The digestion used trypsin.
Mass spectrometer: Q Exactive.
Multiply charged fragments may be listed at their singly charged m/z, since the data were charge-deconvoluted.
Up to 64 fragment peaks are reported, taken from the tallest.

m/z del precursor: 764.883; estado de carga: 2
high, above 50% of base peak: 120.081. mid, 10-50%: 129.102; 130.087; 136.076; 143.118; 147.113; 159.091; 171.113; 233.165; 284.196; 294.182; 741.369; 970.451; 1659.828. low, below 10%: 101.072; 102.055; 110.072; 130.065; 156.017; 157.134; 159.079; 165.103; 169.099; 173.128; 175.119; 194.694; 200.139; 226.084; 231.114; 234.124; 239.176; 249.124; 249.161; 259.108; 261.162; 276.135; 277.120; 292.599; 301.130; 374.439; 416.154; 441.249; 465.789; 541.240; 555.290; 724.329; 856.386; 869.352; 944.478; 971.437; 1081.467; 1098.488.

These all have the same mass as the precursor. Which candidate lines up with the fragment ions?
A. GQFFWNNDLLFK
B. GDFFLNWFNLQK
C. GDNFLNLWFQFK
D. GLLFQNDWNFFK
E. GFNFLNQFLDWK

D
Number of matched b and y ions: 2 for A, 1 for B, 2 for C, 10 for D and 1 for E.

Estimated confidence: confident
Annotated peaks: [(147.113, "y1"), (294.182, "y2"), (441.249, "y3"), (555.290, "y4"), (741.369, "y5"), (856.386, "y6"), (970.451, "y7"), (1098.488, "y8"), (171.113, "b2"), (284.196, "b3"), (129.102, "y1-H2O"), (130.087, "y1-NH3"), (1081.467, "y8-NH3"), (541.240, "y8-NH3 2+"), (143.118, "a2"), (233.165, "LF-CO internal"), (261.162, "LF internal"), (276.135, "FQ internal"), (301.130, "WN internal"), (416.154, "NDW internal"), (101.072, "Q immonium"), (120.081, "F immonium"), (159.091, "W immonium")]